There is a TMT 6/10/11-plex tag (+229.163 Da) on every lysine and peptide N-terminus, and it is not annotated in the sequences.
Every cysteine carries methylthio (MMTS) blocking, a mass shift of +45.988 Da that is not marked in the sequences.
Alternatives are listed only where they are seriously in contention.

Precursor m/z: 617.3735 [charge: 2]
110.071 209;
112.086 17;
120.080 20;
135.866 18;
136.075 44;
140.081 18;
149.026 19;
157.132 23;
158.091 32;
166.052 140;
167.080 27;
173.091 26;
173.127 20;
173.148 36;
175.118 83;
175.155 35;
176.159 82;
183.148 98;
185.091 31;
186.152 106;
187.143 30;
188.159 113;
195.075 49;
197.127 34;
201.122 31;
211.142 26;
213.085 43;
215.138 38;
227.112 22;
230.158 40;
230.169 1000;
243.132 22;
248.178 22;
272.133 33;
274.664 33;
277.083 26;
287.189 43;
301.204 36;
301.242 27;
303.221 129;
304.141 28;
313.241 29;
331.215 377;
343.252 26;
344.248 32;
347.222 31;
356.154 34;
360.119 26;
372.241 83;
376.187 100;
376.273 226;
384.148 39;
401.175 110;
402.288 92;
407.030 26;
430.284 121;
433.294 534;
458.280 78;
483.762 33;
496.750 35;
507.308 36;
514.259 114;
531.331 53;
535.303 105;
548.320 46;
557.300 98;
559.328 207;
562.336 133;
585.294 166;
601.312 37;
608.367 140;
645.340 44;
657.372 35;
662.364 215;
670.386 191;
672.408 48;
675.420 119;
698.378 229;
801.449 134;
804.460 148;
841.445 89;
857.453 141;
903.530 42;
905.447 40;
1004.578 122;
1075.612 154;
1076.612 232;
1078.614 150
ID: TVEIEGK (confident, 99%)
Formula: C49[13C]8H98N10[15N]2O17
Intensity explained: 43%
From protein: Ras-related protein Rab-13 (Rab13, P35286)
Protein's organism: Rattus norvegicus
Observed mass: 1232.732 Da
Order taken from the database: none
Marked peaks:
* 376.27 = y1
* 433.29 = y2
* 562.34 = y3
* 675.42 = y4
* 804.46 = y5
* 903.53 = y6
* 331.22 = b1
* 430.28 = b2
* 559.33 = b3
* 672.41 = b4
* 801.45 = b5
* 303.22 = a1
* 402.29 = a2
* 531.33 = a3
* 608.37 = p-H2O++
* 230.17 = whole tag

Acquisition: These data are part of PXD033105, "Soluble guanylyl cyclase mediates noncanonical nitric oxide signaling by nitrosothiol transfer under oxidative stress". Organisms in this study: Mus musculus and Rattus norvegicus. Protease used: trypsin. Note that the instrument was Q Exactive HF.